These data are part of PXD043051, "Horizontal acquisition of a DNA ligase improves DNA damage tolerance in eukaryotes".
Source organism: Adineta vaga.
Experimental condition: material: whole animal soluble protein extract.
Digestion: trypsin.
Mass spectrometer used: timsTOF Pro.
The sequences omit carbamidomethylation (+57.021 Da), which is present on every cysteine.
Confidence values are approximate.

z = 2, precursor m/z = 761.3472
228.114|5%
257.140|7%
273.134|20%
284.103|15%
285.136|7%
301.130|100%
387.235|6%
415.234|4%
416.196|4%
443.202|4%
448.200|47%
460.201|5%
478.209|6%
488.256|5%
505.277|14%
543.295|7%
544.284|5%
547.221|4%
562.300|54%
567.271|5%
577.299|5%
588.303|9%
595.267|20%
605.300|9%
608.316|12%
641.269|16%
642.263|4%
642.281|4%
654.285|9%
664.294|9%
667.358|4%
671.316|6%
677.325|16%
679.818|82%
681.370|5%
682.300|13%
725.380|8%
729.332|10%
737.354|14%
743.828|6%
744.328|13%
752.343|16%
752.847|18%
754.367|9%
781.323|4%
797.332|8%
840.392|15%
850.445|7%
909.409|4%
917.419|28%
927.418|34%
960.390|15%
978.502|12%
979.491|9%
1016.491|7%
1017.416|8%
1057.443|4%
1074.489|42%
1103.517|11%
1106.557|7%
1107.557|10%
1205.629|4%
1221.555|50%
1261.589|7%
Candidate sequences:
  YHFFSYDGPNFK [0.99]
Modified residues: none | Elemental formula: C75H92N16O19 | Calculated mass: 1520.6725 Da | Precursor mass error: +4.8 ppm | Intensity explained: 66% | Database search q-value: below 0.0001 | Order taken from the database: P9-K12
Fragment matches: 257.140 (int HF-CO), 273.134 (a2), 285.136 (int HF), 301.130 (b2), 416.196 (int GPNF), 448.200 (b3), 488.256 (y4-NH3), 505.277 (y4), 562.300 (y5), 567.271 (a4), 595.267 (b4), 664.294 (b5-H2O), 677.325 (y6), 679.818 (y11++), 682.300 (b5), 752.343 (prec-H2O++), 752.847 (prec-H2O++ isotope), 840.392 (y7), 909.409 (y8-H2O), 927.418 (y8), 960.390 (b7), 1017.416 (b8), 1074.489 (y9), 1221.555 (y10)